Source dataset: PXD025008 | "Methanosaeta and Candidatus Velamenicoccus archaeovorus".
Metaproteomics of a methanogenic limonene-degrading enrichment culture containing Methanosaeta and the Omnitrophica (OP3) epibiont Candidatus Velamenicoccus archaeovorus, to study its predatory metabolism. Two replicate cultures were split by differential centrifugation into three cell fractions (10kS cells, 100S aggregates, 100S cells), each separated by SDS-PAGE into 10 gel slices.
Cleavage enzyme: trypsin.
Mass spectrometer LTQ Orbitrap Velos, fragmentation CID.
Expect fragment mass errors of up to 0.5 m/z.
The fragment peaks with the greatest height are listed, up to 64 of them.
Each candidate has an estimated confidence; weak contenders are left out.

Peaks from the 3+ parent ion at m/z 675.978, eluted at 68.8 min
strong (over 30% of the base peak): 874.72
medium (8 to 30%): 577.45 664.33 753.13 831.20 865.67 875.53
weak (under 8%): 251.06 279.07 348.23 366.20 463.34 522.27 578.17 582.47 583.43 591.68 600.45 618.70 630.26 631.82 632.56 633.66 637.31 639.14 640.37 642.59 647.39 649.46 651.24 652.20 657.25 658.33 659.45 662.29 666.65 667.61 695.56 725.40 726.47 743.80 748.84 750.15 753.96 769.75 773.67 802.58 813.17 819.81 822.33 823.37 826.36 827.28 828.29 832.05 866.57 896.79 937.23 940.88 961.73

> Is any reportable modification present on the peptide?
The answer is no.

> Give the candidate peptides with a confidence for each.
DYSGVDLIEHATFDNMAK, probability 99%

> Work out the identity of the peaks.
- y6, 725.40
- y11^2+, 639.14
- y12^2+, 695.56
- y13^2+, 753.13
- y14^2+, 802.58
- y15^2+, 831.20
- y16^2+, 874.72
- y16^3+, 583.43
- b2, 279.07
- b5, 522.27
- y16-H2O^2+, 865.67
- y16-H2O^3+, 577.45
- a2, 251.06
- y6 iso1, 726.47

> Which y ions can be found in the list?
y6, y11, y12, y13, y14, y15 and y16.

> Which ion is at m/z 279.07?
The ion at m/z 279.07 is b2, corresponding to the first 2 residues (DY), charge 1+.